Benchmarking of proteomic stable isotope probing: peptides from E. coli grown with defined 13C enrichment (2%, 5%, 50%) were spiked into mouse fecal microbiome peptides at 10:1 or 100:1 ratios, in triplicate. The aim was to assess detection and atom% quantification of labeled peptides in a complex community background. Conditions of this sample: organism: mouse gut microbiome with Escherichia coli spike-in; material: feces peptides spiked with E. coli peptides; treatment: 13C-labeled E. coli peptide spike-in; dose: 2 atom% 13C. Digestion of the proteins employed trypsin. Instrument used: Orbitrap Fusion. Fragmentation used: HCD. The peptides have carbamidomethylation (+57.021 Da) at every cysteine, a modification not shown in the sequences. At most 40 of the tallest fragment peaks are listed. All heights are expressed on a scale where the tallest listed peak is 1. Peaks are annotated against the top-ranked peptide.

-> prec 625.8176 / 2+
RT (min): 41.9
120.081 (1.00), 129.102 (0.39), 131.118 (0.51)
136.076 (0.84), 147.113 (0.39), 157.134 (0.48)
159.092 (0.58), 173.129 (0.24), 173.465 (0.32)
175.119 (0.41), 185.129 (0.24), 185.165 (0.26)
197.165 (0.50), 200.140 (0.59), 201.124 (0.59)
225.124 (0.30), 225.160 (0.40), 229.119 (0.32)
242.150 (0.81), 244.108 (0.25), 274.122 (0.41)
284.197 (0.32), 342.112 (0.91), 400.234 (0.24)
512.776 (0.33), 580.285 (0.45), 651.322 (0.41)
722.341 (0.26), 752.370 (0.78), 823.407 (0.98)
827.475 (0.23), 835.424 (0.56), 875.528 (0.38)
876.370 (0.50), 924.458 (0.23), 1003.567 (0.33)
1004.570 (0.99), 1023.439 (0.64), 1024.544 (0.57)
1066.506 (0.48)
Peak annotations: 120.081 = immonium F, 157.134 = a2, 159.092 = immonium W, 175.119 = y1, 185.129 = b2, 242.150 = b3, 580.285 = y6, 651.322 = y7, 752.370 = y8, 823.407 = y9, 1066.506 = y11
Putative peptide: ALGWATAGGSGFR
Probability correct: 99%
Modified residues: none | Chemical formula: C56H83N17O16 | Calculated mass: 1249.6204 Da | Error: +0.2 ppm | Explained intensity: 34% | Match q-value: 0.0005 | Termini: one end was not made by the enzyme | Order taken from the database: A1-L2, G8-F12